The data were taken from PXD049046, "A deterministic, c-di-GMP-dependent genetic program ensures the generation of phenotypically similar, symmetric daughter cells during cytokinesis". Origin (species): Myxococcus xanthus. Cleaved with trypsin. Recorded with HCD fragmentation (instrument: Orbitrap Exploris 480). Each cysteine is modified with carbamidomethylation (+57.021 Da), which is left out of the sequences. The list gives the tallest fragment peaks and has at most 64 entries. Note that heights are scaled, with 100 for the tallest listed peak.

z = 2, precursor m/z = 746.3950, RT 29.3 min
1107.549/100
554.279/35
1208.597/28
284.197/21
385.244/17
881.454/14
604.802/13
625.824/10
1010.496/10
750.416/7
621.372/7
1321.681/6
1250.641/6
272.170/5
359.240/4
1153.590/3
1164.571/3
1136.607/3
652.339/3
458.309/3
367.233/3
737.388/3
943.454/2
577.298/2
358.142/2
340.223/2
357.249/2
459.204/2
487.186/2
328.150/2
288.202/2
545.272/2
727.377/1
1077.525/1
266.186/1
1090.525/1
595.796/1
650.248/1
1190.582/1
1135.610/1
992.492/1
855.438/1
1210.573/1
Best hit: GIITPEMEYVALR - 99%
PTMs: none
Molecular formula: C67H110N16O20S
Theoretical neutral mass: 1490.7803 Da
Matched intensity: 87%
Bond coverage: 10 of 12
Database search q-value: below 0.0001
Taxon: Myxococcus xanthus
Neutral mass: 1490.775 Da
Ion assignments:
1107.549/100 = y9
554.279/35 = y9^2+
1208.597/28 = y10
284.197/21 = b3
385.244/17 = b4
881.454/14 = y7
604.802/13 = y10^2+
625.824/10 = ?
1010.496/10 = y8
750.416/7 = y6
621.372/7 = y5
1321.681/6 = y11
1250.641/6 = ?
272.170/5 = ?
359.240/4 = y3
1153.590/3 = ?
1164.571/3 = ?
1136.607/3 = ?
652.339/3 = y11-H2O^2+
458.309/3 = y4
367.233/3 = b4-H2O
737.388/3 = p-H2O^2+
943.454/2 = ?
577.298/2 = ?
358.142/2 = internal PEM
340.223/2 = ?
357.249/2 = a4
459.204/2 = ?
487.186/2 = internal PEME
328.150/2 = internal TPE
288.202/2 = y2
545.272/2 = y9-H2O^2+
727.377/1 = ?
1077.525/1 = ?
266.186/1 = b3-H2O
1090.525/1 = y9-NH3
595.796/1 = y10-H2O^2+
650.248/1 = internal PEMEY
1190.582/1 = y10-H2O
1135.610/1 = ?
992.492/1 = y8-H2O
855.438/1 = ?
1210.573/1 = ?
Likely co-fragmented peptide: MQSSLNAQGAPPLSEEYLFR/3 at m/z 746.70, with y5 727.377, y7 943.454, y9 1153.590, y10 1250.641